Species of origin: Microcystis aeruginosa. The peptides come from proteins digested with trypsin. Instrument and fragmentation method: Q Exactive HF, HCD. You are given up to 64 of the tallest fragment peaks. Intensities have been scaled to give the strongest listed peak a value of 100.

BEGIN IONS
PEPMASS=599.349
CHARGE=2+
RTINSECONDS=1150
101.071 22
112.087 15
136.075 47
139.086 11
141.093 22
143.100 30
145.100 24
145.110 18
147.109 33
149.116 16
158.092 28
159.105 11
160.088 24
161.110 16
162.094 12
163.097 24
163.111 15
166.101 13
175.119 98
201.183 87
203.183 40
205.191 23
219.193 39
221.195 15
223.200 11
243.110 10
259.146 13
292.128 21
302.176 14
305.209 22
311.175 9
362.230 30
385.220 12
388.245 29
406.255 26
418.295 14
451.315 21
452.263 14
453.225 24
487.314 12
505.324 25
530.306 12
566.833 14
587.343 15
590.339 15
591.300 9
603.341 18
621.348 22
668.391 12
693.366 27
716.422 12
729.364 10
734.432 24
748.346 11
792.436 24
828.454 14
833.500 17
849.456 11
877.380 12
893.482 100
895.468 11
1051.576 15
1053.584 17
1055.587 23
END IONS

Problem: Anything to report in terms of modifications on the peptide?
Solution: Reportable modification: yes; an iTRAQ 8-plex tag on the N-terminus.

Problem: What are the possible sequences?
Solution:
  (itraq8)-TVYQNLR | very likely, 95%

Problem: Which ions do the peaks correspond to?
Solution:
- imm(Q), 101.071
- imm(R-NH3), 112.087
- imm(Y), 136.075
- y1-NH3, 158.092
- y1, 175.119
- y3-NH3, 385.220
- b1, 406.255
- b2-H2O, 487.314
- b2, 505.324
- y4, 530.306
- precursor-H2O^2, 590.339
- b3, 668.391
- y5, 693.366
- y6, 792.436

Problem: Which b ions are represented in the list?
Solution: b1, b2 and b3.

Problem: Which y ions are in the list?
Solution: y1, y4, y5 and y6.

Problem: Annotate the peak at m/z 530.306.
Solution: The ion at m/z 530.306 is y4, corresponding to the last 4 residues (QNLR), charge 1+.